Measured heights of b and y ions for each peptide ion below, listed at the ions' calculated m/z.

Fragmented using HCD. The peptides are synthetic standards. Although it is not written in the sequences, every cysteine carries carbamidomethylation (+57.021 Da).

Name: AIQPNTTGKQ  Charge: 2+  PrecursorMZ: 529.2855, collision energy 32
```
Peak: 147.08, Intensity: 16 y1
Peak: 185.13, Intensity: 24 b2
Peak: 275.17, Intensity: 6 y2
Peak: 313.19, Intensity: 14 b3
Peak: 332.19, Intensity: 11 y3
Peak: 373.20, Intensity: 5 y7^2
Peak: 433.24, Intensity: 12 y4
Peak: 534.29, Intensity: 8 y5
Peak: 648.33, Intensity: 8 y6
Peak: 745.38, Intensity: 100 y7
Peak: 873.44, Intensity: 5 y8
```

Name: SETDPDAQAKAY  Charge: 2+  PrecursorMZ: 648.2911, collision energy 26
```
Peak: 182.08, Intensity: 12 y1
Peak: 217.08, Intensity: 100 b2
Peak: 253.12, Intensity: 17 y2
Peak: 318.13, Intensity: 16 b3
Peak: 381.21, Intensity: 17 y3
Peak: 432.22, Intensity: 56 y8^2
Peak: 433.16, Intensity: 29 b4
Peak: 452.25, Intensity: 16 y4
Peak: 489.73, Intensity: 5 y9^2
Peak: 522.24, Intensity: 3 b10^2
Peak: 530.21, Intensity: 1 b5
Peak: 540.25, Intensity: 14 y10^2
Peak: 557.75, Intensity: 9 b11^2
Peak: 580.31, Intensity: 8 y5
Peak: 604.78, Intensity: 1 y11^2
Peak: 645.24, Intensity: 2 b6
Peak: 651.35, Intensity: 9 y6
Peak: 716.27, Intensity: 6 b7
Peak: 766.37, Intensity: 5 y7
Peak: 844.33, Intensity: 6 b8
Peak: 863.43, Intensity: 87 y8
Peak: 915.37, Intensity: 9 b9
Peak: 978.45, Intensity: 18 y9
Peak: 1043.46, Intensity: 4 b10
Peak: 1079.50, Intensity: 33 y10
Peak: 1114.50, Intensity: 5 b11
```

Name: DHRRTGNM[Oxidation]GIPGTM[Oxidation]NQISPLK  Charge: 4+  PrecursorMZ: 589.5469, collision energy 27
```
Peak: 147.11, Intensity: 15 y1
Peak: 260.20, Intensity: 4 y2
Peak: 328.82, Intensity: 4 b8^3
Peak: 347.83, Intensity: 4 b9^3
Peak: 357.25, Intensity: 28 y3
Peak: 400.24, Intensity: 2 y7^2
Peak: 444.28, Intensity: 47 y4
Peak: 470.56, Intensity: 2 b13^3
Peak: 473.75, Intensity: 6 y8^2
Peak: 519.57, Intensity: 4 b14^3
Peak: 521.24, Intensity: 19 b9^2
Peak: 524.28, Intensity: 6 y9^2
Peak: 557.37, Intensity: 53 y5
Peak: 557.59, Intensity: 15 b15^3
Peak: 565.30, Intensity: 11 b4
Peak: 577.78, Intensity: 100 b10^2
Peak: 600.27, Intensity: 23 b16^3
Peak: 601.32, Intensity: 9 y11^2
Peak: 626.30, Intensity: 2 b11^2
Peak: 654.81, Intensity: 30 b12^2
Peak: 666.98, Intensity: 4 b18^3
Peak: 685.42, Intensity: 11 y6
Peak: 705.34, Intensity: 45 b13^2
Peak: 778.86, Intensity: 30 b14^2
Peak: 799.47, Intensity: 36 y7
Peak: 835.88, Intensity: 11 b15^2
Peak: 899.91, Intensity: 9 b16^2
Peak: 946.50, Intensity: 6 y8
```

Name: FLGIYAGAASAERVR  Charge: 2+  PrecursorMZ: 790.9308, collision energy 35
```
Peak: 175.12, Intensity: 25 y1
Peak: 261.16, Intensity: 48 b2
Peak: 274.19, Intensity: 7 y2
Peak: 318.18, Intensity: 100 b3
Peak: 394.72, Intensity: 1 y7^2
Peak: 430.29, Intensity: 13 y3
Peak: 431.27, Intensity: 8 b4
Peak: 458.75, Intensity: 5 y9^2
Peak: 494.27, Intensity: 7 y10^2
Peak: 559.33, Intensity: 2 y4
Peak: 575.80, Intensity: 18 y11^2
Peak: 594.33, Intensity: 2 b5
Peak: 630.37, Intensity: 3 y5
Peak: 632.34, Intensity: 9 y12^2
Peak: 660.85, Intensity: 27 y13^2
Peak: 717.40, Intensity: 19 y6
Peak: 722.39, Intensity: 2 b7
Peak: 788.44, Intensity: 7 y7
Peak: 859.47, Intensity: 4 y8
Peak: 916.50, Intensity: 18 y9
Peak: 987.53, Intensity: 17 y10
Peak: 1150.60, Intensity: 21 y11
Peak: 1263.68, Intensity: 1 y12
Peak: 1307.67, Intensity: 3 b13
Peak: 1320.70, Intensity: 7 y13
Peak: 1406.74, Intensity: 2 b14
```

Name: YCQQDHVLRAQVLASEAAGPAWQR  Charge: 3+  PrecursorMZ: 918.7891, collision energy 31
```
Peak: 175.12, Intensity: 33 y1
Peak: 303.18, Intensity: 10 y2
Peak: 324.10, Intensity: 40 b2
Peak: 329.18, Intensity: 10 y5^2
Peak: 452.16, Intensity: 10 b3
Peak: 489.26, Intensity: 7 y3
Peak: 600.78, Intensity: 20 b9^2
Peak: 636.30, Intensity: 23 b10^2
Peak: 657.35, Intensity: 30 y5
Peak: 695.25, Intensity: 10 b5
Peak: 700.33, Intensity: 100 b11^2
Peak: 714.37, Intensity: 87 y6
Peak: 749.86, Intensity: 53 b12^2
Peak: 785.41, Intensity: 60 y7
Peak: 806.41, Intensity: 37 b13^2
Peak: 832.30, Intensity: 17 b6
Peak: 841.93, Intensity: 37 b14^2
Peak: 855.96, Intensity: 20 y16^2
Peak: 856.44, Intensity: 90 y8
Peak: 885.44, Intensity: 10 b15^2
Peak: 912.50, Intensity: 47 y17^2
Peak: 931.37, Intensity: 13 b7
Peak: 949.96, Intensity: 17 b16^2
Peak: 962.03, Intensity: 30 y18^2
Peak: 985.48, Intensity: 43 y9
Peak: 1021.00, Intensity: 13 b18^2
Peak: 1030.56, Intensity: 60 y19^2
Peak: 1044.46, Intensity: 7 b8
Peak: 1072.52, Intensity: 77 y10
Peak: 1088.07, Intensity: 33 y20^2
Peak: 1143.55, Intensity: 83 y11
Peak: 1152.10, Intensity: 30 y21^2
Peak: 1200.56, Intensity: 7 b9
Peak: 1216.13, Intensity: 30 y22^2
Peak: 1256.64, Intensity: 43 y12
Peak: 1355.71, Intensity: 17 y13
```

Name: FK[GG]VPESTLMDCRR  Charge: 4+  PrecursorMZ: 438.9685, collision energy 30
```
Peak: 175.12, Intensity: 9 y1
Peak: 246.13, Intensity: 47 y3^2
Peak: 293.67, Intensity: 2 b4^2
Peak: 303.64, Intensity: 5 y4^2
Peak: 369.16, Intensity: 15 y5^2
Peak: 390.21, Intensity: 18 b2
Peak: 422.20, Intensity: 15 y10^3
Peak: 425.70, Intensity: 33 y6^2
Peak: 476.23, Intensity: 38 y7^2
Peak: 489.28, Intensity: 36 b3
Peak: 491.25, Intensity: 7 y3
Peak: 519.74, Intensity: 100 y8^2
Peak: 584.27, Intensity: 34 y9^2
Peak: 606.28, Intensity: 5 y4
Peak: 632.79, Intensity: 57 y10^2
Peak: 682.33, Intensity: 7 y11^2
Peak: 715.38, Intensity: 5 b5
```

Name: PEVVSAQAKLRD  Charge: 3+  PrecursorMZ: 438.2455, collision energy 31
```
Peak: 227.10, Intensity: 90 b2
Peak: 266.17, Intensity: 4 y4^2
Peak: 290.15, Intensity: 13 y2
Peak: 301.68, Intensity: 8 y5^2
Peak: 326.17, Intensity: 34 b3
Peak: 365.71, Intensity: 10 y6^2
Peak: 401.23, Intensity: 30 y7^2
Peak: 403.23, Intensity: 43 y3
Peak: 425.24, Intensity: 13 b4
Peak: 444.75, Intensity: 97 y8^2
Peak: 494.28, Intensity: 83 y9^2
Peak: 512.27, Intensity: 11 b5
Peak: 531.32, Intensity: 44 y4
Peak: 543.82, Intensity: 58 y10^2
Peak: 583.31, Intensity: 6 b6
Peak: 602.36, Intensity: 86 y5
Peak: 608.34, Intensity: 32 y11^2
Peak: 711.37, Intensity: 2 b7
Peak: 730.42, Intensity: 39 y6
Peak: 801.46, Intensity: 31 y7
Peak: 888.49, Intensity: 100 y8
Peak: 987.56, Intensity: 32 y9
```

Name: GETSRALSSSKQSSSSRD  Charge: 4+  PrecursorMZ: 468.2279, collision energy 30
```
Peak: 134.04, Intensity: 10 y1
Peak: 187.07, Intensity: 12 b2
Peak: 288.12, Intensity: 5 b3
Peak: 301.65, Intensity: 2 b6^2
Peak: 377.18, Intensity: 10 y3
Peak: 383.67, Intensity: 7 y7^2
Peak: 447.72, Intensity: 12 y8^2
Peak: 464.21, Intensity: 22 y4
Peak: 491.23, Intensity: 12 y9^2
Peak: 499.25, Intensity: 5 y14^3
Peak: 528.26, Intensity: 59 y15^3
Peak: 534.75, Intensity: 22 y10^2
Peak: 551.24, Intensity: 37 y5
Peak: 561.95, Intensity: 29 y16^3
Peak: 578.27, Intensity: 63 y11^2
Peak: 602.29, Intensity: 10 b6
Peak: 634.81, Intensity: 10 y12^2
Peak: 638.27, Intensity: 100 y6
Peak: 766.33, Intensity: 61 y7
```

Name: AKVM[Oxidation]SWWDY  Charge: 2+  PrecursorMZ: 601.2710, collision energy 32
```
Peak: 182.08, Intensity: 100 y1
Peak: 200.14, Intensity: 14 b2
Peak: 297.11, Intensity: 57 y2
Peak: 299.21, Intensity: 7 b3
Peak: 360.18, Intensity: 2 b6^2
Peak: 446.24, Intensity: 20 b4
Peak: 483.19, Intensity: 5 y3
Peak: 533.28, Intensity: 8 b5
Peak: 719.35, Intensity: 28 b6
Peak: 905.43, Intensity: 12 b7
Peak: 1020.46, Intensity: 32 b8
```

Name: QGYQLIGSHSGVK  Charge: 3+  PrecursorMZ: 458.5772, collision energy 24
```
Peak: 147.11, Intensity: 13 y1
Peak: 186.09, Intensity: 4 b2
Peak: 246.18, Intensity: 1 y2
Peak: 264.15, Intensity: 4 y5^2
Peak: 303.20, Intensity: 2 y3
Peak: 307.67, Intensity: 6 y6^2
Peak: 336.18, Intensity: 73 y7^2
Peak: 349.15, Intensity: 21 b3
Peak: 390.23, Intensity: 8 y4
Peak: 392.72, Intensity: 62 y8^2
Peak: 449.26, Intensity: 48 y9^2
Peak: 477.21, Intensity: 11 b4
Peak: 513.29, Intensity: 9 y10^2
Peak: 527.29, Intensity: 7 y5
Peak: 590.29, Intensity: 15 b5
Peak: 594.82, Intensity: 7 y11^2
Peak: 614.33, Intensity: 11 y6
Peak: 623.33, Intensity: 10 y12^2
Peak: 671.35, Intensity: 100 y7
Peak: 784.43, Intensity: 19 y8
Peak: 897.52, Intensity: 4 y9
```

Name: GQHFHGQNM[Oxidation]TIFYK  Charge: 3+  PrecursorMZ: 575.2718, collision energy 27
```
Peak: 147.11, Intensity: 43 y1
Peak: 186.09, Intensity: 35 b2
Peak: 304.14, Intensity: 17 b5^2
Peak: 310.18, Intensity: 43 y2
Peak: 323.15, Intensity: 22 b3
Peak: 332.65, Intensity: 9 b6^2
Peak: 396.68, Intensity: 30 b7^2
Peak: 453.70, Intensity: 26 b8^2
Peak: 457.24, Intensity: 35 y3
Peak: 466.73, Intensity: 9 y7^2
Peak: 470.21, Intensity: 9 b4
Peak: 527.22, Intensity: 22 b9^2
Peak: 559.27, Intensity: 9 y9^2
Peak: 570.33, Intensity: 13 y4
Peak: 577.74, Intensity: 39 b10^2
Peak: 607.27, Intensity: 22 b5
Peak: 627.80, Intensity: 17 y10^2
Peak: 634.29, Intensity: 35 b11^2
Peak: 664.30, Intensity: 4 b6
Peak: 671.38, Intensity: 30 y5
Peak: 701.33, Intensity: 39 y11^2
Peak: 707.82, Intensity: 35 b12^2
Peak: 769.86, Intensity: 100 y12^2
Peak: 789.35, Intensity: 9 b13^2
Peak: 792.35, Intensity: 9 b7
Peak: 818.41, Intensity: 9 y6
Peak: 932.45, Intensity: 26 y7
Peak: 1117.53, Intensity: 13 y9
Peak: 1254.59, Intensity: 4 y10
```

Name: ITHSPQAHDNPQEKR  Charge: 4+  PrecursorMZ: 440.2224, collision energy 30
```
Peak: 175.12, Intensity: 46 y1
Peak: 215.14, Intensity: 12 b2
Peak: 303.21, Intensity: 67 y2
Peak: 329.19, Intensity: 73 y5^2
Peak: 341.84, Intensity: 19 y8^3
Peak: 386.21, Intensity: 19 y6^2
Peak: 432.26, Intensity: 68 y3
Peak: 440.55, Intensity: 36 y11^3
Peak: 469.56, Intensity: 56 y12^3
Peak: 512.25, Intensity: 51 y8^2
Peak: 515.25, Intensity: 45 y13^3
Peak: 547.77, Intensity: 17 y9^2
Peak: 548.93, Intensity: 42 y14^3
Peak: 551.26, Intensity: 33 b10^2
Peak: 560.32, Intensity: 30 y4
Peak: 611.80, Intensity: 12 y10^2
Peak: 657.37, Intensity: 70 y5
Peak: 660.33, Intensity: 92 y11^2
Peak: 703.84, Intensity: 100 y12^2
Peak: 771.41, Intensity: 33 y6
Peak: 886.44, Intensity: 43 y7
```

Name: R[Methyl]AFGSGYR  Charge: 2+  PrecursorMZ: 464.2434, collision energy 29
```
Peak: 175.12, Intensity: 93 y1
Peak: 242.16, Intensity: 3 b2
Peak: 389.23, Intensity: 8 b3
Peak: 395.20, Intensity: 4 y3
Peak: 446.25, Intensity: 8 b4
Peak: 482.24, Intensity: 5 y4
Peak: 533.28, Intensity: 18 b5
Peak: 539.26, Intensity: 27 y5
Peak: 590.30, Intensity: 100 b6
Peak: 686.33, Intensity: 65 y6
Peak: 753.37, Intensity: 99 b7
Peak: 757.36, Intensity: 79 y7
```

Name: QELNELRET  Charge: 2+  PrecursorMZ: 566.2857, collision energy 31
```
Peak: 120.07, Intensity: 8 y1
Peak: 249.11, Intensity: 1 y2
Peak: 258.11, Intensity: 25 b2
Peak: 371.19, Intensity: 6 b3
Peak: 405.21, Intensity: 34 y3
Peak: 437.74, Intensity: 2 y7^2
Peak: 506.76, Intensity: 22 b8^2
Peak: 518.29, Intensity: 69 y4
Peak: 647.34, Intensity: 49 y5
Peak: 761.38, Intensity: 100 y6
Peak: 874.46, Intensity: 99 y7
Peak: 1003.51, Intensity: 17 y8
```